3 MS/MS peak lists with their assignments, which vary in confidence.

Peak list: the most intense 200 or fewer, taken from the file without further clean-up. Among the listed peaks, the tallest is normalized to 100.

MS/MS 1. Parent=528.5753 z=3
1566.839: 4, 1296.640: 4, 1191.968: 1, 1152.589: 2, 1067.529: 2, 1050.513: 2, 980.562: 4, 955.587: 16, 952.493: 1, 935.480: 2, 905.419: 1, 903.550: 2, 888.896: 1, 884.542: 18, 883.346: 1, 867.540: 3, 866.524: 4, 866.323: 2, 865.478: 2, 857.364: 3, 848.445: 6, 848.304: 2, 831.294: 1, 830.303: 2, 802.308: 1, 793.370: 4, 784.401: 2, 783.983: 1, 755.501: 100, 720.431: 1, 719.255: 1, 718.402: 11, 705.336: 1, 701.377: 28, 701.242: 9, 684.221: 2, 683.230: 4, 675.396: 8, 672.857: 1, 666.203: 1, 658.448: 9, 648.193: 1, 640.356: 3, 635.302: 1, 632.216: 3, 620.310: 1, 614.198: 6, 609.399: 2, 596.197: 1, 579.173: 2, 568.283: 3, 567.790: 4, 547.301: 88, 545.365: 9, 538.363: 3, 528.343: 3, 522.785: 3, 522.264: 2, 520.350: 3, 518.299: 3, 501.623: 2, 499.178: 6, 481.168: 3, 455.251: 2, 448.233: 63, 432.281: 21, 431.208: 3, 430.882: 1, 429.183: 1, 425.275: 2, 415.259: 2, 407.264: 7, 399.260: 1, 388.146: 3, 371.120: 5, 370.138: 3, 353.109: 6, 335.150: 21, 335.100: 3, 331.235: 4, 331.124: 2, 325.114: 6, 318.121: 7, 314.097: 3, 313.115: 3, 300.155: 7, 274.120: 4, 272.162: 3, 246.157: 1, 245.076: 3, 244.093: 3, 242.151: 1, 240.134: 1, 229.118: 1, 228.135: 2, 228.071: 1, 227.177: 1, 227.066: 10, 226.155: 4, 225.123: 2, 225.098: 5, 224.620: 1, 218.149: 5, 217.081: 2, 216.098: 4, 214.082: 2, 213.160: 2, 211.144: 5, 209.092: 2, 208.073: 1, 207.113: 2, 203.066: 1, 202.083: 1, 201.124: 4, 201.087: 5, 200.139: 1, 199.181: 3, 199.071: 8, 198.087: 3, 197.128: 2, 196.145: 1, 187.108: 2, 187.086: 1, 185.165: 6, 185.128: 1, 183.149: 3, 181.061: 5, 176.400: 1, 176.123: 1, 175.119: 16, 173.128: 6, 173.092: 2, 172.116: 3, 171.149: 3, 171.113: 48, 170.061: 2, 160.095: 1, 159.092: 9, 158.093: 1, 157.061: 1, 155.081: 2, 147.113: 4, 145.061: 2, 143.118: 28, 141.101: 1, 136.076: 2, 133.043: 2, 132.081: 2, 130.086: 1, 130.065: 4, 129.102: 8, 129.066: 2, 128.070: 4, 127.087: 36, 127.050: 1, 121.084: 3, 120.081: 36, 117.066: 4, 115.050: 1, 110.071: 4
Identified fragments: 175.12 is y1 +R | 335.15 is y2 +C[Carbamidomethyl] | 448.23 is y3 +L | 224.62 is y3²⁺ | 547.30 is y4 +V | 718.40 is y5 +K[Carbamyl] | 865.48 is y6 +F | 1067.53 is y8 +DS | 245.08 is b2 +ED | 632.22 is b6 | 866.32 is b8 +SF | 158.09 is y1-NH3 | 318.12 is y2-NH3 | 431.21 is y3-NH3 | 701.38 is y5-NH3 | 848.45 is y6-NH3 | 935.48 is y7-NH3 | 1050.51 is y8-NH3 | 227.07 is b2-H2O | 371.12 is b4-H2O | 499.18 is b5-H2O | 701.24 is b7-H2O | 848.30 is b8-H2O | 217.08 is a2 | 313.12 is internal SQD-H2O | 331.12 is internal SQD | 388.15 is internal DGSQ | 120.08 is Imm-F | 133.04 is Imm-C(cam) | 121.08 is Imm-F 13C | 176.12 is y1 13C | 228.07 is b2-H2O 13C
Potential peptides:
- EDGSQDSFK[Carbamyl]VLC[Carbamidomethyl]R [good, 90%]
Mods: carbamylation on K9 and carbamidomethylation on C12; Calculated mass: 1582.7046 Da; Bond coverage: 9 of 12

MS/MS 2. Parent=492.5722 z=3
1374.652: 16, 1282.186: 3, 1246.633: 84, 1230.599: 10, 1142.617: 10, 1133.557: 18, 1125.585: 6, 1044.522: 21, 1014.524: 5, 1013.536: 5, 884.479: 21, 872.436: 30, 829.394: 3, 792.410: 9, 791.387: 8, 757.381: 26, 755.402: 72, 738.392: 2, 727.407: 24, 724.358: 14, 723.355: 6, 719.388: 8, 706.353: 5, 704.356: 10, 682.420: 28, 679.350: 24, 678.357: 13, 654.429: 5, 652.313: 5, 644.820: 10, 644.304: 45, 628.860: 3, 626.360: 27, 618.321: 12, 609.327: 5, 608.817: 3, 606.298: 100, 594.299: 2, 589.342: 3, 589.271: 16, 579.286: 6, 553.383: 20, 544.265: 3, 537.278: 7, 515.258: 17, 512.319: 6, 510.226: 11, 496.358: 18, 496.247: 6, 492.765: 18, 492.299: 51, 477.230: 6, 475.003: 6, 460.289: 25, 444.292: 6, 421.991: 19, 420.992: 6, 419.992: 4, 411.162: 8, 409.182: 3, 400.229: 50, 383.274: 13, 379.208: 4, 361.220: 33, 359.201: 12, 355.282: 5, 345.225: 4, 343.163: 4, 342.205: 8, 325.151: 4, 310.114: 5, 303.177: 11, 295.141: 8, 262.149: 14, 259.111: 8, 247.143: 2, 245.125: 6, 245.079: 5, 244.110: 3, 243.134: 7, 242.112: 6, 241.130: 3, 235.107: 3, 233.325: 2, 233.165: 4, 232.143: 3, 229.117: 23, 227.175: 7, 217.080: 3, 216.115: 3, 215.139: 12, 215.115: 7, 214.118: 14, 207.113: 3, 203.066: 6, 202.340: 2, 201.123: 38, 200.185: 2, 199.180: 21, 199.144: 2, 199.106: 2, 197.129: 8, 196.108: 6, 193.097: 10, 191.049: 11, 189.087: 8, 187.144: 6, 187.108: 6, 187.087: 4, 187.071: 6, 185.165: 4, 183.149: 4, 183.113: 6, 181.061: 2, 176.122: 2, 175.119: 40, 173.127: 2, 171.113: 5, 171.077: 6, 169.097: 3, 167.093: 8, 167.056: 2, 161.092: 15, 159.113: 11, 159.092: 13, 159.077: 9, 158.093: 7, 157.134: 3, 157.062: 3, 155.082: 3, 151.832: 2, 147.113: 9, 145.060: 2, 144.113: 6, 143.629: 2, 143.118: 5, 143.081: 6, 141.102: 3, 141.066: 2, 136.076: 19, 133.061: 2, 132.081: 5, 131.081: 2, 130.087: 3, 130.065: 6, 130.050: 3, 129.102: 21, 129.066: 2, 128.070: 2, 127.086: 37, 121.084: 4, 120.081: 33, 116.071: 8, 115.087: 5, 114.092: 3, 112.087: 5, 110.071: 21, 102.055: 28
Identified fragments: 175.12 is y1 +R | 303.18 is y2 +Q | 579.29 is y4 +FE | 678.36 is y5 +V | 872.44 is y6 +H[Carbamidomethyl] | 1044.52 is y8 +TA | 1230.60 is y9 +W | 1374.65 is y11 +SG | 189.09 is b2 +TS | 158.09 is y1-NH3 | 171.08 is b2-H2O | 161.09 is a2 | 102.06 is Imm-E | 110.07 is Imm-H | 112.09 is Imm-R-NH3 | 120.08 is Imm-F | 159.09 is Imm-W | 121.08 is Imm-F 13C | 176.12 is y1 13C
Potential peptides:
- TSGWTAH[Carbamidomethyl]VFEQR [fair, 75%]
- other [speculative, 25%]

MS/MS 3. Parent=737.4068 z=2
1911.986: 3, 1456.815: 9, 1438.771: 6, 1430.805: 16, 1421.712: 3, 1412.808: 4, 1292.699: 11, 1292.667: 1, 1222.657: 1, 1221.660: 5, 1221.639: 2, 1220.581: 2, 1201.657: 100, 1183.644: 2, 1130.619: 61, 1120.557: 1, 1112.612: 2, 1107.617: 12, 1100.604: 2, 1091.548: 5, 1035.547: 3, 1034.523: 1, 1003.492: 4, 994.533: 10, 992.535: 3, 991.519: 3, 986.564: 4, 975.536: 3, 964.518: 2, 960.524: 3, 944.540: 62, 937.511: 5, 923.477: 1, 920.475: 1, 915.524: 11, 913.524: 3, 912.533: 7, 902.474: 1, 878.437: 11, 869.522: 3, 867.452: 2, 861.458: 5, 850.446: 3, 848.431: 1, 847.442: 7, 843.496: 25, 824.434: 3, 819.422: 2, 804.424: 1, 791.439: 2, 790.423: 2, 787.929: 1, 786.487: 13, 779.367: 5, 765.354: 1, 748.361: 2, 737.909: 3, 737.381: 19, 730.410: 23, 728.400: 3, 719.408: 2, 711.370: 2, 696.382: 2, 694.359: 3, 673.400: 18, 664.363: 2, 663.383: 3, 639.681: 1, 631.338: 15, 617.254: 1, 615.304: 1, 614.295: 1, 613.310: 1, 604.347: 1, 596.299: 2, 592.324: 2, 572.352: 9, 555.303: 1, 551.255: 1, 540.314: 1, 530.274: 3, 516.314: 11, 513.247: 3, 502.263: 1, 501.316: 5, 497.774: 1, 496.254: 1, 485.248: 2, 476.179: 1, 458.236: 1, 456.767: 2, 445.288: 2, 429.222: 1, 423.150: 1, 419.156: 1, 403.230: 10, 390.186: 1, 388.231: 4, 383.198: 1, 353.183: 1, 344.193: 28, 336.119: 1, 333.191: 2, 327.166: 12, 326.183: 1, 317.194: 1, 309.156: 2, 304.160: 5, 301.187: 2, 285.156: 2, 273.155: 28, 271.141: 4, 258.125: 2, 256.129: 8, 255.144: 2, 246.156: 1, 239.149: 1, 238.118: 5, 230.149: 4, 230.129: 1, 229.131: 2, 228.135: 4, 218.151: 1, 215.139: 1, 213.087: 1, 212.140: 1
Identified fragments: 304.16 is y2 +ER | 403.23 is y3 +V | 516.31 is y4 +I | 631.34 is y5 +D | 730.41 is y6 +V | 843.50 is y7 +L | 944.54 is y8 +T | 1130.62 is y9 +W | 1201.66 is y10 +A | 273.16 is b2 +TK[Carbamyl] | 344.19 is b3 +A | 530.27 is b4 +W | 1112.61 is y9-H2O | 1183.64 is y10-H2O | 592.32 is y10-H2O²⁺ | 255.14 is b2-H2O | 256.13 is b2-NH3 | 326.18 is b3-H2O | 327.17 is b3-NH3 | 513.25 is b4-NH3 | 613.31 is b5-H2O | 614.30 is b5-NH3 | 728.40 is precursor-H2O²⁺ | 215.14 is internal TL | 230.13 is internal AW-CO | 258.13 is internal AW | 429.22 is internal K[Carbamyl]AW
Potential peptides:
- TK[Carbamyl]AWTLVDIVER [good, 90%]
Mods: carbamylation on K2; Calculated mass: 1472.7987 Da; Bond coverage: 9 of 11

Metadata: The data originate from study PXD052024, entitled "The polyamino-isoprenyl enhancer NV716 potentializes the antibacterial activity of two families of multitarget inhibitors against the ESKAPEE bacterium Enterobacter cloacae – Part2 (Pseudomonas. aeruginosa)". Sample from Pseudomonas aeruginosa BWHPSA046. The digestion used trypsin. Source instrument: Q Exactive Plus. Peaks come from MaxQuant's processed lists, in which most multiply charged fragments are given as 1+.